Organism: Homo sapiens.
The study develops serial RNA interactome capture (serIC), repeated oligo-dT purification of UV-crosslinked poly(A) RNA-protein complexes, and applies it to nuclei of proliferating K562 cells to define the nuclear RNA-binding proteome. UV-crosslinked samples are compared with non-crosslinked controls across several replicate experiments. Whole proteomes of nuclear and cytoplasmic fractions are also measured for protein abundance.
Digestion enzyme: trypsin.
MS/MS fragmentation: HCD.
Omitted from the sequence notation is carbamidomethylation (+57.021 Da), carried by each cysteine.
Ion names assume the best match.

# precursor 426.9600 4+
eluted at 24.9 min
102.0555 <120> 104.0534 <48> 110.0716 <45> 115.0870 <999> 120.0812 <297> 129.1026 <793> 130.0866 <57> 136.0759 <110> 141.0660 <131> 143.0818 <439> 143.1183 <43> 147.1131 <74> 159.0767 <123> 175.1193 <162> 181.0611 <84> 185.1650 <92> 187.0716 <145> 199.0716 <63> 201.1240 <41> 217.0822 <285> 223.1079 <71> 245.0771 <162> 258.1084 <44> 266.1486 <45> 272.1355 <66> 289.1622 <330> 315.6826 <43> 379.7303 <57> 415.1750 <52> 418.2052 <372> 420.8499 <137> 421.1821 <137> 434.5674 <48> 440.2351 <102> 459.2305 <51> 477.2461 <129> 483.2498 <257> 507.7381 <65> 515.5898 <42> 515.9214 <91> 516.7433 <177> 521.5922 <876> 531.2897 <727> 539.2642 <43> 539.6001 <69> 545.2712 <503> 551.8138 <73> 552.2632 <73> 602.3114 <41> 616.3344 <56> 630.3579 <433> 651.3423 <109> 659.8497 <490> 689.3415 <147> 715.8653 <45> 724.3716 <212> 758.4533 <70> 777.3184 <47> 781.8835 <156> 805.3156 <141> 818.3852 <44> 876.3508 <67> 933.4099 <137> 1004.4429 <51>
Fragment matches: 175.1193: y1; 289.1622: y2; 418.2052: y3; 531.2897: y4; 266.1486: y4++; 630.3579: y5; 315.6826: y5++; 758.4533: y6; 379.7303: y6++; 551.8138: y9++; 616.3344: y10++; 659.8497: y11++; 440.2351: y11+++; 724.3716: y12++; 483.2498: y12+++; 781.8835: y13++; 521.5922: y13+++; 545.2712: y14+++; 143.0818: b2; 258.1084: b3; 272.1355: y2-NH3; 651.3423: y11-NH3++; 115.0870: a2; 159.0767: int. AD-CO; 187.0716: int. AD; 199.0716: int. ES-H2O; 217.0822: int. ES; 245.0771: int. DE; 102.0555: imm E; 104.0534: imm M
Top hit: AADESERGMKVIENR (confidence 90%)
PTMs: none
Mass error: -8.9 ppm
Explained intensity: 67%
Observed mass: 1703.811 Da
Order not fixed by the main ion series: R7-M9